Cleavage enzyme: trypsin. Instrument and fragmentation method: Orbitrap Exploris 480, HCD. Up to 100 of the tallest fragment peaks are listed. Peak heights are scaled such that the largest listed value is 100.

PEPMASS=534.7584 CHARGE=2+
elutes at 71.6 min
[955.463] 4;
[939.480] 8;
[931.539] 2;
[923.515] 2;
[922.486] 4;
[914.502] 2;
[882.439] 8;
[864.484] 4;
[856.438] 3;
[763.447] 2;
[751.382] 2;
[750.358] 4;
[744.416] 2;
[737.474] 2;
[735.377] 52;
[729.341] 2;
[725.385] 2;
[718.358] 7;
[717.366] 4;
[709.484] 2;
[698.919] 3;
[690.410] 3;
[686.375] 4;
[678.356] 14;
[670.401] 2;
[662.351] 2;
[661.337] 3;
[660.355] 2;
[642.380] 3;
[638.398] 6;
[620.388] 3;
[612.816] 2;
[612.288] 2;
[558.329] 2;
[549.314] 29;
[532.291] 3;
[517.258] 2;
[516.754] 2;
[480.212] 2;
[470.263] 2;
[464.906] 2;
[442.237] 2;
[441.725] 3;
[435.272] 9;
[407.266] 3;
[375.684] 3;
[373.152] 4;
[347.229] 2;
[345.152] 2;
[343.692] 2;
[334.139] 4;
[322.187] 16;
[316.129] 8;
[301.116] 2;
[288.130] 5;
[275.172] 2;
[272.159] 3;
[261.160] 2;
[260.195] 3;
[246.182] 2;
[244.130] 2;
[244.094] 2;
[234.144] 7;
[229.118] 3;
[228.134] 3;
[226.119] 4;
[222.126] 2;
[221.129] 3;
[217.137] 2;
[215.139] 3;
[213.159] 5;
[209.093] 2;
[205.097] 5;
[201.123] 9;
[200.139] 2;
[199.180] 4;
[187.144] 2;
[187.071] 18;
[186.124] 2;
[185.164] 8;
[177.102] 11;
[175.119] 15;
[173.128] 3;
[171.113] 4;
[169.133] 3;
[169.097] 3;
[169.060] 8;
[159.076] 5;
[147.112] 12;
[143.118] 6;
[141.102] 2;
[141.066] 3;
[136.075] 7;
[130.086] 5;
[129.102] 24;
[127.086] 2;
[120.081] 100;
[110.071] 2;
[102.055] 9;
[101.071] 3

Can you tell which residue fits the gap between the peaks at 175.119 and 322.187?
gap=147.068; residue=phenylalanine (F); residue mass=147.068

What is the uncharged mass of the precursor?
The neutral mass is 1067.502 Da, from (m/z − 1.00728) × 2.

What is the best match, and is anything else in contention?
EGFGENLFR, confident, 99%

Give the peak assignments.
120.081  F immonium
735.377  y6
549.314  y4
187.071  b2
322.187  y2
175.119  y1
678.356  y5
177.102  internal GF-CO
435.272  y3
102.055  a1
169.060  b2-H2O
316.129  b3-H2O
882.439  y7
205.097  internal GF
159.076  a2
717.366  y6-H2O
334.139  b3
373.152  b4-H2O
441.725  y7++
532.291  y4-NH3
228.134  internal NL
301.116  internal GEN
200.139  internal NL-CO
244.094  internal EN
261.160  internal LF

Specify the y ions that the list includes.
y1, y2, y3, y4, y5, y6 and y7.

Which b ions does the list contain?
b2 and b3.

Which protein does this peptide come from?
3-isopropylmalate dehydratase small subunit (leuD, A0A3L7ZUJ8, Parabacteroides distasonis), residues 37 to 45; number of other genes with the same peptide: 2.

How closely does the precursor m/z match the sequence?
The calculated m/z is 534.7591, so the error is -1.3 ppm.